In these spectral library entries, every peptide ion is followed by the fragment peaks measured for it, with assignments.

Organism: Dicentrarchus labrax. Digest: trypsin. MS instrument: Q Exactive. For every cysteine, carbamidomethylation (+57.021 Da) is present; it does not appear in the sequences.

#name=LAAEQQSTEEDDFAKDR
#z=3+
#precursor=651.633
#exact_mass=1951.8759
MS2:
143.082/18% (internal AA)
147.113/11%
157.134/68% (a2)
171.076/11%
173.092/17% (internal AE-CO)
175.119/49% (y1)
185.129/100% (b2)
187.072/16%
201.087/30% (internal AE)
216.098/33% (internal QS)
240.098/33% (internal EQ-H2O)
256.166/26% (b3)
257.125/16% (internal QQ)
258.109/14% (internal EQ)
272.124/13% (internal AAE)
290.145/17% (y2)
329.146/19% (internal AEQ)
345.141/17%
368.157/11%
418.240/19% (y3)
442.738/11%
489.280/27% (y4)
636.346/35% (y5)
712.308/23% (y12-NH3 2+)
729.339/11%
734.344/16% (y6-NH3)
751.375/35% (y6)
776.338/24% (y13-NH3 2+)
835.396/18%
849.381/10%
859.454/24%
866.400/28% (y7)
884.888/16% (y15 2+)
995.440/41% (y8)
997.456/11%
1087.562/20%
1106.479/11% (y9-H2O)
1124.487/31% (y9)
1225.536/23% (y10)
1312.568/41% (y11)
Est. probability: 0.99

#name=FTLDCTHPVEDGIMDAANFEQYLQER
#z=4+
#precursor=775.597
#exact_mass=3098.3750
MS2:
221.128/40% (a2)
229.118/11% (internal LD)
231.112/14% (b2-H2O)
234.123/19% (internal NF-CO)
240.097/13% (internal EQ-H2O)
247.074/42% (internal MD)
249.123/37% (b2)
258.108/19% (internal EQ)
262.118/13% (internal NF)
277.118/13% (internal FE)
304.162/27% (y2)
318.111/18% (internal MDA)
344.196/16% (b3-H2O)
415.191/12% (y3-NH3)
432.219/63% (y3)
545.304/87% (y4)
677.792/17% (b12-H2O 2+)
686.795/16% (b12 2+)
708.366/100% (y5)
729.341/18%
729.841/18%
743.338/16% (b13 2+)
819.399/23% (y6-NH3)
836.424/100% (y6)
857.364/18% (b7-H2O)
866.367/14% (b15 2+)
875.373/13% (b7)
947.451/15% (y7-H2O)
948.458/16% (y7-H2O 13C)
965.467/95% (y7)
1112.536/47% (y8)
1124.466/23%
1142.566/12%
1209.555/15% (y9-NH3)
1225.512/10%
1226.580/40% (y9)
1237.546/22%
1297.616/14% (y10)
1372.581/43% (b12)
1485.655/23% (b13)
Est. probability: 0.90